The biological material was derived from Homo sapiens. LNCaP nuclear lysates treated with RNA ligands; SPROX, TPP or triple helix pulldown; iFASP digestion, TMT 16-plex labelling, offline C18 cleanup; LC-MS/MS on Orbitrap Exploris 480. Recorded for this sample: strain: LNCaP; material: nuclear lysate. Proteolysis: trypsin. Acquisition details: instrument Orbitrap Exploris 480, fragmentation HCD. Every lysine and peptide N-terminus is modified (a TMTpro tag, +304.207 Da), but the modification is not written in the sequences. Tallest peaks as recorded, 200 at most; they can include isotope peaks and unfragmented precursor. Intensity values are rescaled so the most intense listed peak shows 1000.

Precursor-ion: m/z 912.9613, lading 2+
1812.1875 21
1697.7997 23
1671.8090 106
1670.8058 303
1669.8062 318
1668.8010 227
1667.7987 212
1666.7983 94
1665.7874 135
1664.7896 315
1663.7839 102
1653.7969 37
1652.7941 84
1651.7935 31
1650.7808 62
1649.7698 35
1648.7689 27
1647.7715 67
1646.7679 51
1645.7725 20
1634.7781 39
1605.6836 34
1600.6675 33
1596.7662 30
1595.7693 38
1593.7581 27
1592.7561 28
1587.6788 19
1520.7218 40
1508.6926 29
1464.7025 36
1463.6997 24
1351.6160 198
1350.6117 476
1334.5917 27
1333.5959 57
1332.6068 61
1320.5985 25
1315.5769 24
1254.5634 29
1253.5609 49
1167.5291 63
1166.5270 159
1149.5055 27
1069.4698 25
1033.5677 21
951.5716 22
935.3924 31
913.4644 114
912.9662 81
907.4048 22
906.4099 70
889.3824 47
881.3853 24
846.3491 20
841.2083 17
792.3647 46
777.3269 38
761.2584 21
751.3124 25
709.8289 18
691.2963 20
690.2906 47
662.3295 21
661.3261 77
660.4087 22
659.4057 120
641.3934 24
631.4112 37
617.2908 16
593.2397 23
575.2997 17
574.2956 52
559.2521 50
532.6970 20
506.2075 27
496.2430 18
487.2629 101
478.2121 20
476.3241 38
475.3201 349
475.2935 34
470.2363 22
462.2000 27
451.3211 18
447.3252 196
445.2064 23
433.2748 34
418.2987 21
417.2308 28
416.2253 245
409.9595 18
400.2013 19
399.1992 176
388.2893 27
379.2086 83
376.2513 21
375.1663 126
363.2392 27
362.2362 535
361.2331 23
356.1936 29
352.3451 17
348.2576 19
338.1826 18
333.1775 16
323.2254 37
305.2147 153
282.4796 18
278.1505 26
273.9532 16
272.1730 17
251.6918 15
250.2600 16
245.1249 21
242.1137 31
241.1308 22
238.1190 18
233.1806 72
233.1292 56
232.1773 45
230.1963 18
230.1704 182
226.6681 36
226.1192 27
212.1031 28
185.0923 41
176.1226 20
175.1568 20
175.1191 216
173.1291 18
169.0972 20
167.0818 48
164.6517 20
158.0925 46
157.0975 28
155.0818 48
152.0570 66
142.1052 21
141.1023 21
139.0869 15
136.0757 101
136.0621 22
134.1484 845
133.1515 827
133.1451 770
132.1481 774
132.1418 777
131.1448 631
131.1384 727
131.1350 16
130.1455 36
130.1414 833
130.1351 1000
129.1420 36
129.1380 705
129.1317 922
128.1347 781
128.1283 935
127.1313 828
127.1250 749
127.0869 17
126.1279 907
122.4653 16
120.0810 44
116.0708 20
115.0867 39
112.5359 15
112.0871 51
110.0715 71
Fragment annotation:
| m/z | ion |
|---|---|
| 130.1351 | reporter ion |
| 128.1283 | reporter ion |
| 129.1317 | reporter ion |
| 126.1279 | reporter ion |
| 134.1484 | reporter ion |
| 130.1414 | reporter ion |
| 127.1313 | reporter ion |
| 133.1515 | reporter ion |
| 128.1347 | reporter ion |
| 132.1418 | reporter ion |
| 132.1481 | reporter ion |
| 133.1451 | reporter ion |
| 127.1250 | reporter ion |
| 131.1384 | reporter ion |
| 129.1380 | reporter ion |
| 131.1448 | reporter ion |
| 362.2362 | b1 |
| 1350.6117 | y13 |
| 475.3201 | b2 |
| 416.2253 | y4 |
| 175.1191 | y1 |
| 1351.6160 | y13 iso1 |
| 447.3252 | a2 |
| 399.1992 | y4-NH3 |
| 1166.5270 | y11 |
| 305.2147 | whole tag |
| 375.1663 | int. PYN |
| 659.4057 | b4 |
| 913.4644 | prec++ iso1 |
| 487.2629 | y5 |
| 136.0757 | immonium Y |
| 912.9662 | prec++ |
| 661.3261 | y7 |
| 906.4099 | y9 |
| 1167.5291 | y11 iso1 |
| 1332.6068 | y13-H2O |
| 574.2956 | y6 |
| 112.0871 | immonium R-NH3 |
| 559.2521 | int. PSPYN |
| 1253.5609 | y12 |
| 155.0818 | int. PG |
| 167.0818 | int. PS-H2O |
| 690.2906 | int. PSPYNM |
| 889.3824 | y9-NH3 |
| 792.3647 | y8 |
| 158.0925 | y1-NH3 |
| 185.0923 | int. PS |
| 476.3241 | b2 iso1 |
| 631.4112 | a4 |
| 1464.7025 | y14 iso1 |
| 130.1455 | reporter ion |
| 129.1420 | reporter ion |
| 242.1137 | int. PGS |
| 1254.5634 | y12 iso1 |
| 417.2308 | y4 iso1 |
| 157.0975 | int. PS-CO |
| 462.2000 | int. SPYN |
| 1149.5055 | y11-NH3 |
| 363.2392 | b1 iso1 |
| 506.2075 | int. PYNM |
| 226.1192 | int. APG |
| 1069.4698 | y10 |
| 1463.6997 | y14 |
| 641.3934 | b4-H2O |
| 445.2064 | int. PSPY |
| 593.2397 | int. PYNMS |
| 470.2363 | y5-NH3 |
| 660.4087 | b4 iso1 |
| 1033.5677 | b7 |
| 141.1023 | int. AP-CO |
| 245.1249 | y2-NH3 |
| 662.3295 | y7 iso1 |
| 691.2963 | int. PSPYNM iso1 |
| 176.1226 | y1 iso1 |
| 169.0972 | int. AP |
| 400.2013 | y4-NH3 iso1 |
| 575.2997 | y6 iso1 |
| 127.0869 | int. PG-CO |
| 131.1350 | reporter ion |
Rank 1: GLPSPYNMSSAPGSR
Match confidence: confident, 99%
Mods: only the fixed ones
Chemical formula: C72[13C]7H126N20[15N]2O25S
Calculated mass: 1823.9161 Da
Cleavages seen: 12 of 14
Protein: Desmoplakin (DSP, P15924)
Location: 2812-2826
Organism: Homo sapiens